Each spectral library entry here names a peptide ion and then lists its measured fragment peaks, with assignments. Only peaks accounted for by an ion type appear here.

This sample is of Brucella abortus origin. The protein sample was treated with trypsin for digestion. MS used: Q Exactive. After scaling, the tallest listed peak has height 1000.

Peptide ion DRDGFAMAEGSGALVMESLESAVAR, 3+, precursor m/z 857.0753
BEGIN PEAKS
- 175.121 <108> (y_1)
- 503.293 <434> (y_5)
- 588.745 <110> (b_12-H2O^2)
- 632.338 <312> (y_6)
- 745.424 <150> (y_7)
- 793.338 <145> (b_7)
- 832.458 <605> (y_8)
- 864.356 <121> (b_8)
- 961.496 <759> (y_9)
- 993.399 <132> (b_9)
- 1092.535 <1000> (y_10)
- 1191.599 <514> (y_11)
- 1265.509 <393> (b_13)
- 1304.688 <117> (y_12)
- 1378.600 <344> (b_14)
END PEAKS
Reliability: high

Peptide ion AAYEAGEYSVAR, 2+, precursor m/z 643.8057
BEGIN PEAKS
- 143.082 <43> (b_2)
- 158.092 <31> (y_1-NH3)
- 175.119 <113> (y_1)
- 207.113 <88> (int. AY-CO)
- 235.109 <28> (int. AY)
- 246.156 <34> (y_2)
- 258.110 <22> (int. EAG)
- 265.118 <208> (int. YE-CO)
- 293.115 <225> (int. YE)
- 306.145 <134> (b_3)
- 364.150 <141> (int. AYE)
- 407.193 <26> (a_4)
- 432.258 <110> (y_4)
- 435.188 <41> (b_4)
- 595.322 <248> (y_5)
- 724.358 <97> (y_6)
- 763.375 <26> (y_7-H2O)
- 781.386 <777> (y_7)
- 852.423 <1000> (y_8)
- 963.453 <90> (y_9-H2O)
- 981.465 <473> (y_9)
- 1144.527 <147> (y_10)
END PEAKS
Reliability: high

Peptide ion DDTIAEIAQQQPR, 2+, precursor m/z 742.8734
BEGIN PEAKS
- 175.119 <434> (y_1)
- 231.063 <87> (b_2)
- 272.172 <357> (y_2)
- 332.110 <388> (b_3)
- 400.236 <76> (y_3)
- 427.188 <122> (b_4-H2O)
- 445.199 <64> (b_4)
- 528.288 <104> (y_4)
- 645.271 <63> (b_6)
- 656.345 <316> (y_5)
- 727.389 <845> (y_6)
- 840.468 <509> (y_7)
- 969.511 <561> (y_8)
- 1040.555 <1000> (y_9)
- 1153.638 <91> (y_10)
END PEAKS
Reliability: high

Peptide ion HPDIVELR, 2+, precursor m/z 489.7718
BEGIN PEAKS
- 158.093 <167> (y_1-NH3)
- 175.119 <798> (y_1)
- 185.092 <47> (int. PD-CO)
- 213.088 <300> (int. PD)
- 229.119 <62> (int. DI)
- 235.119 <317> (b_2)
- 271.178 <78> (y_2-NH3)
- 288.204 <821> (y_2)
- 326.171 <128> (int. PDI)
- 332.136 <176> (b_3-H2O)
- 421.245 <179> (y_7^2)
- 480.768 <338> (p-H2O^2)
- 516.315 <157> (y_4)
- 629.400 <549> (y_5)
- 673.331 <58> (b_6-H2O)
- 727.400 <71> (y_6-NH3)
- 744.428 <496> (y_6)
- 841.480 <1000> (y_7)
END PEAKS
Reliability: high

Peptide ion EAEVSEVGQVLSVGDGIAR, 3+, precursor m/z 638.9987
BEGIN PEAKS
- 159.113 <74> (int. VS-CO)
- 175.120 <177> (y_1)
- 185.165 <26> (int. VL-CO)
- 186.088 <164> (int. GQ)
- 187.108 <30> (int. VS)
- 213.159 <17> (int. VL)
- 217.082 <73> (int. SE)
- 246.157 <28> (y_2)
- 285.158 <125> (int. VGQ)
- 298.140 <63> (int. EVS-H2O)
- 300.157 <24> (int. AEV)
- 312.120 <157> (b_3-H2O)
- 316.151 <75> (int. EVS)
- 330.131 <120> (b_3)
- 373.175 <20> (int. SEVG)
- 411.187 <137> (b_4-H2O)
- 414.196 <17> (int. EVGQ)
- 416.262 <472> (y_4)
- 429.200 <68> (b_4)
- 498.223 <61> (b_5-H2O)
- 516.232 <29> (b_5)
- 531.291 <110> (y_5)
- 588.312 <795> (y_6)
- 627.261 <121> (b_6-H2O)
- 645.271 <132> (b_6)
- 687.381 <325> (y_7)
- 726.335 <81> (b_7-H2O)
- 744.346 <121> (b_7)
- 756.400 <25> (y_8-H2O)
- 774.412 <1000> (y_8)
- 783.355 <20> (b_8-H2O)
- 801.366 <52> (b_8)
- 869.485 <55> (y_9-H2O)
- 887.497 <653> (y_9)
- 911.412 <29> (b_9-H2O)
- 929.422 <136> (b_9)
- 1010.487 <32> (b_10-H2O)
- 1028.491 <82> (b_10)
END PEAKS
Reliability: high